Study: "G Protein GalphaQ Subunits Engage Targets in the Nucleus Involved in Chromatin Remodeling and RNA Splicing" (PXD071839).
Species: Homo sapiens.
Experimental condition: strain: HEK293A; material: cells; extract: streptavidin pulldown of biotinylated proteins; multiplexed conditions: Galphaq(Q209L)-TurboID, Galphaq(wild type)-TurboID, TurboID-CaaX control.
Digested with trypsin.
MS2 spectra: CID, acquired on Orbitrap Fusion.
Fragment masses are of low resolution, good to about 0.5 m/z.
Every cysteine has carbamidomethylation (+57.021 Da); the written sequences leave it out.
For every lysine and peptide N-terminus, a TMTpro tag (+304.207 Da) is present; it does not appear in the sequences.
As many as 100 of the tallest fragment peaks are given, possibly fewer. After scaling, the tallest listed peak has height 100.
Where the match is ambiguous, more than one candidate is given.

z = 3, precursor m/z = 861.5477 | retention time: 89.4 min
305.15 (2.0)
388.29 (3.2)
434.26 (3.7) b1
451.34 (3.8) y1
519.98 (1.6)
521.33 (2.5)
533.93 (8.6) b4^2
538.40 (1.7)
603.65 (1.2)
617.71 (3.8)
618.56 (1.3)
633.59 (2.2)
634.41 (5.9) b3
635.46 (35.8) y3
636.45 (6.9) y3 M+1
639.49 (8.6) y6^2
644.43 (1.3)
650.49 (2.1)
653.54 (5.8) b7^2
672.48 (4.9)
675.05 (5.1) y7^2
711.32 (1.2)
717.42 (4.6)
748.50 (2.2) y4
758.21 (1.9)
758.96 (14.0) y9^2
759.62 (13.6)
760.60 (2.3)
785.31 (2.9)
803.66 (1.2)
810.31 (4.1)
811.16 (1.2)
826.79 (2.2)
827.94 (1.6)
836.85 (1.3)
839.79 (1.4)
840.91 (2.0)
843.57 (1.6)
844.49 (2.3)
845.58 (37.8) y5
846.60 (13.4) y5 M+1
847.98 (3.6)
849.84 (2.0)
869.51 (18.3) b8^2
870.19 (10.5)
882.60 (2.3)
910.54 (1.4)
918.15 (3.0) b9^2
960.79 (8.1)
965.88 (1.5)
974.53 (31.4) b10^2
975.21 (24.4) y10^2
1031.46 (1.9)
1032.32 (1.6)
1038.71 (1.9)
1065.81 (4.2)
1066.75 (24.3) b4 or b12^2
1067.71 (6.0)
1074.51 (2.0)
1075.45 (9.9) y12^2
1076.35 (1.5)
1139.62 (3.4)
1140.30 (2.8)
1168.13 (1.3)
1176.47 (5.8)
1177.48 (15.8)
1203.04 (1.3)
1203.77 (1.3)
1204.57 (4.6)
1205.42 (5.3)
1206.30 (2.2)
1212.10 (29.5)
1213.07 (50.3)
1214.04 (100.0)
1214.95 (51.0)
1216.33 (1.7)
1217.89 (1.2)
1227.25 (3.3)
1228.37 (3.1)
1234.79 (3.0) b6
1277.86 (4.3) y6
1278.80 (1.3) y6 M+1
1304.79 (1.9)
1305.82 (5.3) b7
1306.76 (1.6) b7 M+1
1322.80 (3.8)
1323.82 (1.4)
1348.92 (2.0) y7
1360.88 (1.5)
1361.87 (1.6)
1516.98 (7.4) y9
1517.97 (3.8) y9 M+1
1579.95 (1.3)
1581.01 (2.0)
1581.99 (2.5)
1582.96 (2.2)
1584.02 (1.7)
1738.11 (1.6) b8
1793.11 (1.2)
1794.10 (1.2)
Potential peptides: {"ESLKPAAKPLPSK": 0.99}
PTMs: only the fixed ones | Calculated mass: 2581.6313 Da | Error: -3.9 ppm | Cleavages seen: 9 of 12 | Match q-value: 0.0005 | Protein match: Microtubule-associated protein 1B (MAP1B, P46821) | Residues: 543-555 | Species: Homo sapiens | Measured neutral mass: 2581.621 Da | Order not shown by the fragments: S2-L3, P5-A6, P11-S12